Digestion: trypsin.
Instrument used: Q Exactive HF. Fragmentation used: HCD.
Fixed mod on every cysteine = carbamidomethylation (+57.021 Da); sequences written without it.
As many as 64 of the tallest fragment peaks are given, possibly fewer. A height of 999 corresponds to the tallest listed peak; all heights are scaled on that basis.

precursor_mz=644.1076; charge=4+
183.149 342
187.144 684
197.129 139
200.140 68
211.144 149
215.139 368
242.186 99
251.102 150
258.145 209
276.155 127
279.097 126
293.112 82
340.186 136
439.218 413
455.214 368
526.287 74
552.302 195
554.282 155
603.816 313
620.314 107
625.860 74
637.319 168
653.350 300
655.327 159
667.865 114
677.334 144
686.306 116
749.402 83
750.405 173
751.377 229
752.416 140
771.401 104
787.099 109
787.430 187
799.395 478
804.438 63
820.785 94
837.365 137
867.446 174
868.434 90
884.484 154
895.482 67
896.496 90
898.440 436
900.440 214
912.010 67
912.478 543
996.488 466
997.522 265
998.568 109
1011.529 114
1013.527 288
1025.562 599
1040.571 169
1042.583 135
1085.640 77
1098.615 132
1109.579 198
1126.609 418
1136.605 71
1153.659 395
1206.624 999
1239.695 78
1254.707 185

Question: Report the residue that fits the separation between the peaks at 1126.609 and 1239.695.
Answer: They sit 113.086 apart, and that matches leucine or isoleucine (L/I) (residue mass 113.084).

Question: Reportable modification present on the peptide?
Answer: Nope.

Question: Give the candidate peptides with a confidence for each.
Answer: LTLGDREVELLKPIEDVTIYEK - 99%

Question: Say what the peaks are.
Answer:
| m/z | ion |
|---|---|
| 183.149 | int(PI-CO) |
| 187.144 | a2 |
| 197.129 | b2-H2O |
| 211.144 | int(PI) |
| 215.139 | b2 |
| 242.186 | int(LK) |
| 258.145 | y2-H2O |
| 276.155 | y2 |
| 293.112 | int(YE) |
| 340.186 | int(PIE) |
| 439.218 | y3 |
| 455.214 | int(PIED) |
| 552.302 | y4 |
| 554.282 | int(PIEDV) |
| 603.816 | y10^2+ |
| 653.350 | y5 |
| 655.327 | int(PIEDVT) |
| 667.865 | y11^2+ |
| 749.402 | y19^3+ |
| 752.416 | y6 |
| 787.099 | y20^3+ |
| 787.430 | y20^3+ iso1 |
| 820.785 | y21^3+ |
| 867.446 | y7 |
| 884.484 | b8 |
| 996.488 | y8 |
| 1013.527 | b9 |
| 1098.615 | a10 |
| 1109.579 | y9 |
| 1126.609 | b10 |
| 1206.624 | y10 |
| 1239.695 | b11 |

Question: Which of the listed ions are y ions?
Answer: y2, y3, y4, y5, y6, y7, y8, y9, y10, y11, y19, y20 and y21.